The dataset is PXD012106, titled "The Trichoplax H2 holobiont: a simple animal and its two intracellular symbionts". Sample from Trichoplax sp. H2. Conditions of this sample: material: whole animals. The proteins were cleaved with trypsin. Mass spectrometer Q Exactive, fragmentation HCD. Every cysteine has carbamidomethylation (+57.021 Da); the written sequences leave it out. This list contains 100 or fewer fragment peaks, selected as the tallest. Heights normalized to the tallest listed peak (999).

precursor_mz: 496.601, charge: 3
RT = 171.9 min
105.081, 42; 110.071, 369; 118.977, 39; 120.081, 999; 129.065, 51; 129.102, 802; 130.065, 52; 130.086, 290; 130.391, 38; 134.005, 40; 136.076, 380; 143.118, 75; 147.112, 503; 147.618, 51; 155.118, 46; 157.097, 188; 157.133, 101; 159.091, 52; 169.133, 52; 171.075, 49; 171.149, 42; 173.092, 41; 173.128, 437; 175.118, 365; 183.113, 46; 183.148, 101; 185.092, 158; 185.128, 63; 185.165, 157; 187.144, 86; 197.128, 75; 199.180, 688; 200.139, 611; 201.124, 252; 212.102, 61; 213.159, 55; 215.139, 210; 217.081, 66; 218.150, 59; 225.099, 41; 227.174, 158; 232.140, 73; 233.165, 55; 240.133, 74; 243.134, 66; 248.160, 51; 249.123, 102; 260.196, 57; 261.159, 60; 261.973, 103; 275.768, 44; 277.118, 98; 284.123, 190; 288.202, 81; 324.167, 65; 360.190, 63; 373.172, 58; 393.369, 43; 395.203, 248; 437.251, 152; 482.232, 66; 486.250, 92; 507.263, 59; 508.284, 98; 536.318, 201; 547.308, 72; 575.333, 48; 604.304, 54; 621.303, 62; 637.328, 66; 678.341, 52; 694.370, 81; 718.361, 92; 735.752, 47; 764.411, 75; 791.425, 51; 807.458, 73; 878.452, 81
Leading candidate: HSVIVLSDEIYGR (confidence 99%)
Monoisotopic mass: 1486.7780 Da
Bonds covered: 9 of 12
Protein: Aminotransferase class I/classII large domain-containing protein (TRIADDRAFT_60600, B3S8N3)
Location: 167-179
Precursor neutral mass: 1486.781 Da
Identified fragments: 110.071 is H immonium | 136.076 is Y immonium | 175.118 is y1 | 225.099 is b2 | 232.140 is y2 | 324.167 is b3 | 395.203 is y3 | 437.251 is b4 | 508.284 is y4 | 536.318 is b5 | 637.328 is y5